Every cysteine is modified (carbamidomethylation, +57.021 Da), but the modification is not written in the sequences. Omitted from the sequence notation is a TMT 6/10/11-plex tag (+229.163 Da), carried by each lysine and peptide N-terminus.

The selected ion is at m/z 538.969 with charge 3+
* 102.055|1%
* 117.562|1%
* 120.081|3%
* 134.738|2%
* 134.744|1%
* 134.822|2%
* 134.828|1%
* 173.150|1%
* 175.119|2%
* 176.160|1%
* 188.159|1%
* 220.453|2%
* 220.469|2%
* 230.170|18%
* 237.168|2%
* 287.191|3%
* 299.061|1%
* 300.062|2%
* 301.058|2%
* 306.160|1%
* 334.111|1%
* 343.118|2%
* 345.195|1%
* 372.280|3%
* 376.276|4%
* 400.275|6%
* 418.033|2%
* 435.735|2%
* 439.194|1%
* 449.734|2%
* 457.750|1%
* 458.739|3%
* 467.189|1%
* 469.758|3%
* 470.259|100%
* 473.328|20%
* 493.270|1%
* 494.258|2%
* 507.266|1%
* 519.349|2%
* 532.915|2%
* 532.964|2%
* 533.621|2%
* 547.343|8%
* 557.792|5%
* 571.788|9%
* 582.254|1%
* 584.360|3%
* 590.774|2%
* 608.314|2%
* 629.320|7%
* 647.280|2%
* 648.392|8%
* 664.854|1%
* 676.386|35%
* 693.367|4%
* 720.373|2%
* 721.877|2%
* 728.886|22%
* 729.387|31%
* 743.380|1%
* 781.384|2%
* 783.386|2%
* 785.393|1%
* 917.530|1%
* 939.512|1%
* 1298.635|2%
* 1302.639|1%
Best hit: GLFEPFAEPK, carrying a sodium ion in place of a proton (+21.982 Da) at an undetermined site
Match confidence: 90%
Also possible: none in contention
From protein: ABC transporter substrate-binding protein (DQK91_19555, A0A6P1ZEQ2) | Location: 118-127 | Taxon: Oceanidesulfovibrio marinus | Observed mass: 1613.885 Da
Matched peaks: 376.276 (y_1), 473.328 (y_2), 237.168 (y_2²⁺), 939.512 (y_6), 470.259 (y_6²⁺), 608.314 (y_8²⁺), 664.854 (y_9²⁺), 287.191 (b_1), 400.275 (b_2), 547.343 (b_3), 676.386 (b_4), 372.280 (a_2), 519.349 (a_3), 648.392 (a_4), 532.964 (p-H2O³⁺), 467.189 (int. PFAE(na)), 102.055 (immonium E), 120.081 (immonium F), 230.170 (whole tag)

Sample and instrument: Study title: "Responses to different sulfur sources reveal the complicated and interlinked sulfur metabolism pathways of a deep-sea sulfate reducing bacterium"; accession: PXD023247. Organism of origin: Oceanidesulfovibrio marinus. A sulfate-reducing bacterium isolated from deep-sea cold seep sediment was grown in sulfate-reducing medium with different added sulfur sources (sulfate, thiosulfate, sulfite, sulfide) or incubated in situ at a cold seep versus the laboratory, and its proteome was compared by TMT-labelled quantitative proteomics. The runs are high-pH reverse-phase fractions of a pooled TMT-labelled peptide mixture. The sample: run type: fraction series; strain: CS1; material: cells. The proteins underwent trypsin digestion. Mass spectrometer: Q Exactive Plus. Fragmentation method: HCD.